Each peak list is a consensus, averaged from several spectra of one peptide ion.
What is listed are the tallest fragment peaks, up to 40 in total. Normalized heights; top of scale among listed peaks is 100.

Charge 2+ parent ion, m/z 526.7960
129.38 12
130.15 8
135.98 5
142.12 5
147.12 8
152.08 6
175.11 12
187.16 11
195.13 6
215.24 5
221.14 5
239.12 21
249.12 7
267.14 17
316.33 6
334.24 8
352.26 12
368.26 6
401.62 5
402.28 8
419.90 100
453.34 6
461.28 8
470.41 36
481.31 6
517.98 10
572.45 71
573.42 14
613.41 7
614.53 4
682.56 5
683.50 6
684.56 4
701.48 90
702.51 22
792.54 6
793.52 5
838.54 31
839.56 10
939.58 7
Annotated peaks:
175.11 y1
402.28 y3
572.45 y5
701.48 y6
838.54 y7
419.90 y7^2
939.58 y8
470.41 y8^2
215.24 b2
352.26 b3
481.31 b4
683.50 y6-H2O
461.28 y8-H2O^2
334.24 b3-H2O
187.16 a2
453.34 a4
517.98 precursor-H2O^2
573.42 y5 13C
702.51 y6 13C
839.56 y7 13C
Best hit: ITHEGINLR
Probability correct: 99%
Chemical formula: C45H77N15O14
Calculated mass: 1051.5774 Da
Explained intensity: 76%

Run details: The sample material stems from Zea mays. Tandem mass spectra were obtained by HCD. The fragment scans are low resolution (about ±0.5 m/z).